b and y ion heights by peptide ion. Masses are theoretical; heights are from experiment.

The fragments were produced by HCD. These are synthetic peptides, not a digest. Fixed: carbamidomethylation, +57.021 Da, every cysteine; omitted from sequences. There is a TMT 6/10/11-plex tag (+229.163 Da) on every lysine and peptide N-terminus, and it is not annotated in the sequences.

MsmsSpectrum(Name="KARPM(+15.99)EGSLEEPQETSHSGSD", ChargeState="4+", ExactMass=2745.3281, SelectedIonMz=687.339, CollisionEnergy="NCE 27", moz=[1173.465, 1044.423, 964.519, 947.370, 871.771, 851.964, 842.760, 819.312, 794.742, 787.442, 722.921, 720.045, 690.269, 686.363, 666.379, 643.349, 600.662, 589.221, 587.236, 568.311, 525.297, 522.715, 502.189, 482.283, 365.130, 221.077, 134.045], ab=[1, 18, 2, 3, 3, 100, 2, 14, 1, 26, 8, 2, 12, 6, 3, 9, 5, 5, 2, 66, 19, 82, 3, 5, 2, 2, 2], ion=["y11", "y10", "b13²⁺", "y9", "b20³⁺", "b11²⁺", "b19³⁺", "y8", "b17³⁺", "b10²⁺", "b9²⁺", "b15³⁺", "y7", "b14³⁺", "b8²⁺", "b13³⁺", "b12³⁺", "y6", "y11²⁺", "b11³⁺", "b10³⁺", "y10²⁺", "y5", "b9³⁺", "y4", "y2", "y1"])

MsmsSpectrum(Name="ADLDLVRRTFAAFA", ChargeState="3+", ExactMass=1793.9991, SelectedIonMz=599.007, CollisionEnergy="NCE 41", moz=[856.498, 783.415, 757.429, 747.907, 690.393, 644.345, 633.851, 576.338, 529.318, 519.796, 506.803, 470.262, 416.234, 301.207], ab=[5, 37, 30, 5, 30, 100, 3, 70, 11, 3, 6, 3, 35, 10], ion=["b6", "y7", "b5", "y13²⁺", "y12²⁺", "b4", "y11²⁺", "y10²⁺", "b3", "y9²⁺", "b7²⁺", "y8²⁺", "b2", "b1"])

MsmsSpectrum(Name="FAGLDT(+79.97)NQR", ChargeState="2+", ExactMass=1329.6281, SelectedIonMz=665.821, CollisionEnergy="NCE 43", moz=[733.408, 618.381, 505.297, 448.276, 417.220, 377.239, 303.178, 175.119], ab=[35, 38, 80, 29, 25, 61, 19, 100], ion=["b5", "b4", "b3", "b2", "y3", "b1", "y2", "y1"])

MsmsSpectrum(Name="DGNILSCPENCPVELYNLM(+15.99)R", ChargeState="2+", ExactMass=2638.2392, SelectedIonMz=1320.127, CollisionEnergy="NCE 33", moz=[1814.825, 1650.761, 1489.661, 1424.666, 1329.631, 1310.623, 1215.588, 1150.593, 989.492, 954.471, 829.462, 825.429, 742.430, 712.345, 629.346, 549.281, 516.262, 435.238, 402.219, 345.197, 175.119], ab=[3, 7, 10, 4, 14, 5, 16, 13, 67, 7, 57, 13, 100, 7, 82, 9, 56, 4, 8, 60, 22], ion=["b14", "y13", "b11", "y11", "b10", "y10", "b9", "y9", "b7", "y7", "b6", "y6", "b5", "y5", "b4", "y4", "b3", "y3", "b2", "b1", "y1"])

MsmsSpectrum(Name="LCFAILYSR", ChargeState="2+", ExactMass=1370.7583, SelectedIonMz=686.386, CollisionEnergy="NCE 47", moz=[1029.519, 947.559, 869.488, 834.474, 721.390, 650.353, 538.298, 503.285, 425.214, 343.254, 262.151, 175.119], ab=[8, 4, 7, 33, 100, 69, 14, 59, 11, 43, 19, 67], ion=["y8", "b6", "y7", "b5", "b4", "b3", "y4", "b2", "y3", "b1", "y2", "y1"])

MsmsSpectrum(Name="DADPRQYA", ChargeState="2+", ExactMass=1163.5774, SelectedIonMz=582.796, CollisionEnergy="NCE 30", moz=[634.331, 531.261, 416.234, 392.711, 345.197], ab=[88, 100, 1, 1, 2], ion=["y5", "b3", "b2", "b5²⁺", "b1"])

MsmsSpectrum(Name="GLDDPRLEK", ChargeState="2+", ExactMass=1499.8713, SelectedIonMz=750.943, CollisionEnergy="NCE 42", moz=[871.556, 630.330, 618.402, 515.303, 505.318, 436.282, 400.276, 387.755, 376.276, 287.192], ab=[57, 61, 14, 27, 8, 100, 5, 2, 15, 7], ion=["y5", "b4", "y3", "b3", "y2", "y5²⁺", "b2", "y4²⁺", "y1", "b1"])

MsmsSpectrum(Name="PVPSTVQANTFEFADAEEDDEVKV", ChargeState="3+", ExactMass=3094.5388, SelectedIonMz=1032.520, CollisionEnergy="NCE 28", moz=[1595.764, 1500.790, 1448.695, 1377.658, 1371.747, 1262.631, 1224.679, 1191.594, 1123.631, 1062.552, 1009.588, 938.551, 933.509, 818.482, 810.492, 711.424, 703.455, 574.413, 475.344, 426.291], ab=[14, 17, 20, 45, 20, 29, 31, 49, 32, 55, 45, 55, 43, 15, 36, 14, 19, 28, 100, 58], ion=["y12", "b12", "y11", "y10", "b11", "y9", "b10", "y8", "b9", "y7", "b8", "b7", "y6", "y5", "b6", "b5", "y4", "y3", "y2", "b2"])

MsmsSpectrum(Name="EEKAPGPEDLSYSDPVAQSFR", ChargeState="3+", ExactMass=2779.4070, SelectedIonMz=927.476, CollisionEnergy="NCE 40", moz=[1864.871, 1710.797, 1484.702, 1411.747, 1369.675, 1256.591, 1169.559, 1070.625, 1006.495, 988.996, 931.483, 919.463, 916.550, 887.967, 845.513, 806.435, 804.436, 762.919, 707.383, 706.377, 648.864, 608.315, 584.342, 537.278, 535.816, 507.305, 488.255, 458.779, 423.260, 409.219, 359.213, 322.187, 175.119], ab=[2, 1, 2, 2, 7, 9, 5, 2, 6, 10, 1, 3, 10, 1, 10, 9, 100, 7, 4, 50, 8, 6, 2, 3, 12, 4, 8, 14, 9, 3, 7, 2, 9], ion=["y17", "y15", "y13", "b9", "y12", "y11", "y10", "b6", "y9", "b14²⁺", "b13²⁺", "y8", "b4", "b12²⁺", "b3", "b11²⁺", "y7", "b10²⁺", "y6", "b9²⁺", "b8²⁺", "y5", "b7²⁺", "y4", "b6²⁺", "b5²⁺", "b2", "b4²⁺", "b3²⁺", "y3", "b1", "y2", "y1"])

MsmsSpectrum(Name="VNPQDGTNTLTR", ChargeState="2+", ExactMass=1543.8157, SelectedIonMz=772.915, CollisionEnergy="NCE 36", moz=[1370.711, 1269.664, 1216.592, 1156.580, 1102.549, 1055.532, 1005.496, 941.489, 877.437, 840.441, 783.420, 762.410, 705.389, 668.393, 604.341, 551.778, 540.334, 490.298, 443.282, 389.251, 329.239, 276.167, 175.119], ab=[7, 4, 42, 7, 53, 8, 4, 6, 10, 5, 51, 100, 3, 10, 3, 5, 2, 5, 66, 4, 52, 5, 23], ion=["b11", "b10", "y11", "b9", "y10", "b8", "y9", "b7", "y8", "b6", "b5", "y7", "y6", "b4", "y5", "y10²⁺", "b3", "y4", "b2", "y3", "b1", "y2", "y1"])